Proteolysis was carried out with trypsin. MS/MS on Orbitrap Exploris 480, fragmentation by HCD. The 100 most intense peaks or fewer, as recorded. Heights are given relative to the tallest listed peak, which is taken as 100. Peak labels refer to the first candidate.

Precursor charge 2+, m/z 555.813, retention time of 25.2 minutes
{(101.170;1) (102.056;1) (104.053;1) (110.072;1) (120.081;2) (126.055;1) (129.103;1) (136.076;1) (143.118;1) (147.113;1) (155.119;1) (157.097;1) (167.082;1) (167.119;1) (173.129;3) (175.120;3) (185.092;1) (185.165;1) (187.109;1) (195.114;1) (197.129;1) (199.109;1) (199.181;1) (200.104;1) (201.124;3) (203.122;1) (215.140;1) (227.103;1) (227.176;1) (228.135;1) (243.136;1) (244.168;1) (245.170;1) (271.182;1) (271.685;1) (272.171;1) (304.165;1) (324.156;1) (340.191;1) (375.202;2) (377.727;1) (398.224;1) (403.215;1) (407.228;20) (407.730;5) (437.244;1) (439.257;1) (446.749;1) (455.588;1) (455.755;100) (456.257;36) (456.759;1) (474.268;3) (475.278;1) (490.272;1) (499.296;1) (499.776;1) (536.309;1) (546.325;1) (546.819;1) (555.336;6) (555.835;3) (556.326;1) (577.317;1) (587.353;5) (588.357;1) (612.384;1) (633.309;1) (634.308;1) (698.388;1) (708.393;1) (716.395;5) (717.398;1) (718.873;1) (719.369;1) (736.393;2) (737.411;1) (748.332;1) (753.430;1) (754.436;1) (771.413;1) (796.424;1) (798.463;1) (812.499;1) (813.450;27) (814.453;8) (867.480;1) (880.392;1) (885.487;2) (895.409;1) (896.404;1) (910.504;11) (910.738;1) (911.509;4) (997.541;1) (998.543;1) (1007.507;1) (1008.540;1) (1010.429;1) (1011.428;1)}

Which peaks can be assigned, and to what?
102.056 (immonium E); 157.097 (internal SP-28); 167.082 (internal SP-18); 167.119 (internal PP-28); 173.129 (a2); 175.120 (y1); 185.092 (internal SP); 195.114 (internal PP); 199.109 (internal PE-28); 201.124 (b2); 215.140 (internal EL-28); 227.103 (internal PE); 243.136 (internal EL); 304.165 (y2); 324.156 (internal PPE); 340.191 (internal PEL); 375.202 (y3); 398.224 (y7-18^2); 407.228 (y7^2); 407.730 (y7^2+i); 437.244 (internal PPEL); 439.257 (internal PELV); 446.749 (y8-18^2); 455.755 (y8^2); 456.257 (y4-18); 474.268 (y4); 536.309 (internal PPELV); 587.353 (y5); 588.357 (y5+i); 698.388 (y6-18); 716.395 (y6); 717.398 (y6+i); 796.424 (y7-17); 813.450 (y7); 814.453 (y7+i); 910.504 (y8); 911.509 (y8+i); 997.541 (y9); 998.543 (y9+i)

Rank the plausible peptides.
LSPPELVAER
Estimated confidence: very strong, 99%

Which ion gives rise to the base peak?
For m/z 455.755, the assignment is y8^2: the last 8 residues (PPELVAER), charge 2+.

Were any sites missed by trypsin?
Count: 0.

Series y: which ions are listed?
y1, y2, y3, y4, y5, y6, y7, y8 and y9.